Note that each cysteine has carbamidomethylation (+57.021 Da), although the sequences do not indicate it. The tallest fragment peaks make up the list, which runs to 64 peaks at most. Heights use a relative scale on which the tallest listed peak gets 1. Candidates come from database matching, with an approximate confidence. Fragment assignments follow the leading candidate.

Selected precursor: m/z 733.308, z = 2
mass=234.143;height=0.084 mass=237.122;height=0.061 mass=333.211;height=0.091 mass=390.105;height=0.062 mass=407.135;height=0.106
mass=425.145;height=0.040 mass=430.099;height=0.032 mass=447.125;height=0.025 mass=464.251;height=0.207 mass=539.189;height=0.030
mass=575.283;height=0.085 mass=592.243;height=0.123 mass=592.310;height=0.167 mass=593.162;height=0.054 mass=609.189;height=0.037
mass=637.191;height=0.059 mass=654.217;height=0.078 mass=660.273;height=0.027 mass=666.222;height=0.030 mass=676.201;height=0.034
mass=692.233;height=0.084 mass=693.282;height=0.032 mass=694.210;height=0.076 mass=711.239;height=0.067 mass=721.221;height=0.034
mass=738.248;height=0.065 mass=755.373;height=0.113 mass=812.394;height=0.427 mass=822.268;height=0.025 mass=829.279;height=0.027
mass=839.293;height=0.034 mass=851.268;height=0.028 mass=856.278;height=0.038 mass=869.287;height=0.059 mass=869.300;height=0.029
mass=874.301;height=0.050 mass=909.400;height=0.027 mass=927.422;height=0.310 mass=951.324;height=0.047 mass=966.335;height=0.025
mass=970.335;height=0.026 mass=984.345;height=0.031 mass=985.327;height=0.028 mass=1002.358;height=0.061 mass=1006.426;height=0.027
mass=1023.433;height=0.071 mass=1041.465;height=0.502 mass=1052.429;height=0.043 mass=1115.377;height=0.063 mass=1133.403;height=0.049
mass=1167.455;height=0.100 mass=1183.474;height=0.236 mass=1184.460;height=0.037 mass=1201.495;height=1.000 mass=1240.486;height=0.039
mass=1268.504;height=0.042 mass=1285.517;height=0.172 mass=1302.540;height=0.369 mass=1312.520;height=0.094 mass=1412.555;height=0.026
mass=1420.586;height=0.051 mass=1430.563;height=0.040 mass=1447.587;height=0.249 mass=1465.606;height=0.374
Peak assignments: {"y2": 234.143, "y3": 333.211, "y4": 464.251, "y5": 592.310, "y6": 755.373, "y7": 812.394, "y8": 927.422, "y9": 1041.465, "y10": 1201.495, "y11": 1302.540, "b3": 425.145, "b4": 539.189, "b5": 654.217, "b6": 711.239, "b7": 874.301, "b8": 1002.358, "b9": 1133.403, "y5-NH3": 575.283, "y10-H2O": 1183.474, "y10-NH3": 1184.460, "y10-H2O(2+)": 592.243, "y11-NH3": 1285.517, "b3-H2O": 407.135, "b5-NH3": 637.191, "b6-NH3": 694.210, "b8-H2O": 984.345, "b8-NH3": 985.327, "a2": 237.122, "precursor": 1465.606, "int CND": 390.105, "int CNDG": 447.125}
Sequence: YTCNDGYQMVSK (confident)
Molecular formula: C61H92N16O22S2; Calculated mass: 1464.6014 Da; Intensity explained: 76%; Bond coverage: 10 of 11

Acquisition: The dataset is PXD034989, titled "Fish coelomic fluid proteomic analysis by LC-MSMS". Proteins were cut into peptides with trypsin. Spectra were acquired on timsTOF Pro.